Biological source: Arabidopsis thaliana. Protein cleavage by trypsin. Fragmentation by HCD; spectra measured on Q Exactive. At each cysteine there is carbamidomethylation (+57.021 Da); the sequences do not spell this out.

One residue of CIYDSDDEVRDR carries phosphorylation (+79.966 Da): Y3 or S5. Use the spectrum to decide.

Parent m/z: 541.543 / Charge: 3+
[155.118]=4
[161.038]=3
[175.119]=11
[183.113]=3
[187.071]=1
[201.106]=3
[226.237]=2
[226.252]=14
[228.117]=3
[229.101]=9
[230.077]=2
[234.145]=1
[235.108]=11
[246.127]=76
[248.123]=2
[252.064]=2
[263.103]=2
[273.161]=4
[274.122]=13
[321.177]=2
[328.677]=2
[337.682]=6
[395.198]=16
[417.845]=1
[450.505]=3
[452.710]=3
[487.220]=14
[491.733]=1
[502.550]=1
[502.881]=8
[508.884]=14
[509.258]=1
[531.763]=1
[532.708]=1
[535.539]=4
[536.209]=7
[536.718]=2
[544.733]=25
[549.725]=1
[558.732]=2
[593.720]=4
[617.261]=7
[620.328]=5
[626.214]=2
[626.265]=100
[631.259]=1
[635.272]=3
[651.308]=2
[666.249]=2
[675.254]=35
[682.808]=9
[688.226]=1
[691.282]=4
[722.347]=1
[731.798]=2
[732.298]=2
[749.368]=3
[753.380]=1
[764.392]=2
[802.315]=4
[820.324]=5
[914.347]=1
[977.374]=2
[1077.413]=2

The modification is located at S5, i.e. CIYDS(ph)DDEVRDR. Looking at y8^2 at 536.209 and y9^2 at 593.720, the match is with S5, not with Y3.

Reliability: 0.99
Fragment ions:
y1 175.119
a2 246.127
y4^2 273.161
b2 274.122
y5-H2O^2 328.677
y5^2 337.682
y6^2 395.198
y10^3 450.505
y7^2 452.710
y8-H3PO4^2 487.220
p-H3PO4^3 508.884
p-H2O^3 535.539
y8^2 536.209
y9-H3PO4^2 544.733
y9^2 593.720
y10-H3PO4^2 626.265
y10-H2O^2 666.249
y10^2 675.254
y11-H3PO4^2 682.808
y11^2 731.798
y11^2+i 732.298